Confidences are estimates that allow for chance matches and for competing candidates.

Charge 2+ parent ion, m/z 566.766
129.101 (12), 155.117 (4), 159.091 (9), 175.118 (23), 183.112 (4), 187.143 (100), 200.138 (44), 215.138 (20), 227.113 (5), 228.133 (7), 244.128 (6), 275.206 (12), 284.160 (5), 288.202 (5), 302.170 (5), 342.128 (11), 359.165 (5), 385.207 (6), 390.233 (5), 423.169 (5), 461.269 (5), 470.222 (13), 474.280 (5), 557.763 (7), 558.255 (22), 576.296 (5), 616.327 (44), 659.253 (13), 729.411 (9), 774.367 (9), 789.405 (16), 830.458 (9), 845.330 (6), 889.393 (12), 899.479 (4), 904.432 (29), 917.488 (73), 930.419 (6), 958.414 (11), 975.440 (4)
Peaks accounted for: 159.091 W immonium | 175.118 y1 | 227.113 b2-NH3 | 288.202 y2 | 359.165 b3 | 423.169 b6^2+ | 474.280 y3 | 557.763 p-H2O^2+ | 558.255 p-NH3^2+ | 659.253 b5 | 774.367 y5 | 845.330 b6 | 889.393 y6 | 930.419 a7 | 958.414 b7
Call: SRDM[+31.9898]HWLR, 0.90
Modifications: dioxidation on M4; Formula: C47H73N17O14S; Calculated monoisotopic mass: 1131.5244 Da; Bonds covered: 5 of 7; Protein: 4Fe-4S ferredoxin, iron-sulfur binding domain protein (Fjoh_1635, A5FJF2); Measured neutral mass: 1131.517 Da; Order not shown by the fragments: S1-R2, M4-H5

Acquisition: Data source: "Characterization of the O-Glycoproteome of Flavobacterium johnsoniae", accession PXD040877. organism=Flavobacterium johnsoniae UW101. Sample conditions: strain: UW101; material: soluble fraction; extract: SDS-PAGE gel bands, trypsin digest. For digestion, trypsin was used. Instrument: Orbitrap Fusion Lumos.